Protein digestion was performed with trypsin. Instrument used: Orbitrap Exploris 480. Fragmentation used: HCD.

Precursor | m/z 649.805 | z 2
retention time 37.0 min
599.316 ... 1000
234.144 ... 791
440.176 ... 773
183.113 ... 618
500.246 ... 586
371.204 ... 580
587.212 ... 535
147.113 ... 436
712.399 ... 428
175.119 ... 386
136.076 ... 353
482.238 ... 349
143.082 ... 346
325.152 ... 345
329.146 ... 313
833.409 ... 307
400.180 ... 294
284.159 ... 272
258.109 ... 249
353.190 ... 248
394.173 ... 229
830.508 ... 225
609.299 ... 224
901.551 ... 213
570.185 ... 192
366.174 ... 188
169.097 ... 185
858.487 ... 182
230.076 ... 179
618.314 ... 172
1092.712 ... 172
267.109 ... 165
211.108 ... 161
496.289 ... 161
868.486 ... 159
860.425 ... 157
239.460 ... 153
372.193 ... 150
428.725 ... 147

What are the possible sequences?
  (pyro)-QVNDM(ox)IVEHSK - secure

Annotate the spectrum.
147.113,y1
234.144,y2
371.204,y3
500.246,y4
599.316,y5
712.399,y6
211.108,b2
325.152,b3
440.176,b4
587.212,b5
353.190,y3-H2O
482.238,y4-H2O
570.185,b5-NH3
183.113,a2
230.076,internal ND
267.109,internal EH
329.146,internal VND
366.174,internal VEH

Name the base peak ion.
m/z 599.316 is assigned as y5, that is, the last 5 residues (VEHSK), charge 1+.

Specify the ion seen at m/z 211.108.
m/z 211.108 corresponds to b2, i.e. the first 2 residues (QV), charge 1+.